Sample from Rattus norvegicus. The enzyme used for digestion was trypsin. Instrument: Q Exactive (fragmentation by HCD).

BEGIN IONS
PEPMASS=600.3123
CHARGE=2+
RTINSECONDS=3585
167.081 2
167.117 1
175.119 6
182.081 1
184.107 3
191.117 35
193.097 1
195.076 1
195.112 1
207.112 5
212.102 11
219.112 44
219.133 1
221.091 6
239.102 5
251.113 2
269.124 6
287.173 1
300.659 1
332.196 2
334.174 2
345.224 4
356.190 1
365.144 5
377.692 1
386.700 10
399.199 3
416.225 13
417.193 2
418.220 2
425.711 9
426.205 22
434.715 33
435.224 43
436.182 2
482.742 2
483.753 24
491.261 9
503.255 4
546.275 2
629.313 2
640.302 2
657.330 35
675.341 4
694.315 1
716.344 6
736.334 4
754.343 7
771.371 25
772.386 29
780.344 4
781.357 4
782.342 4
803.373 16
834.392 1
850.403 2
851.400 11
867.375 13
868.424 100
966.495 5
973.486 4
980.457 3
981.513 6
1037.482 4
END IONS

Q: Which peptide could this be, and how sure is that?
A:
1. AFIPNGPSPGSR - 99%

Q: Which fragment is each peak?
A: 175.119 -> y1; 184.107 -> PN-CO internal; 191.117 -> a2; 212.102 -> PN internal; 219.112 -> b2; 269.124 -> PNG internal; 300.659 -> y6 2+; 332.196 -> b3; 399.199 -> y4-NH3; 416.225 -> y4; 425.711 -> y9-H2O 2+; 426.205 -> y9-NH3 2+; 434.715 -> y9 2+; 482.742 -> y10-NH3 2+; 491.261 -> y10 2+; 503.255 -> y5; 640.302 -> y7-NH3; 657.330 -> y7; 754.343 -> y8-NH3; 771.371 -> y8; 851.400 -> y9-NH3; 868.424 -> y9; 981.513 -> y10
Apparently also in the isolation window: YGLSSM(ox)QGWR/2 at m/z 600.78, with 221.091 -> b2; 334.174 -> b3; 418.220 -> y3; 546.275 -> y4; 780.344 -> y6; 867.375 -> y7; 980.457 -> y8; 1037.482 -> y9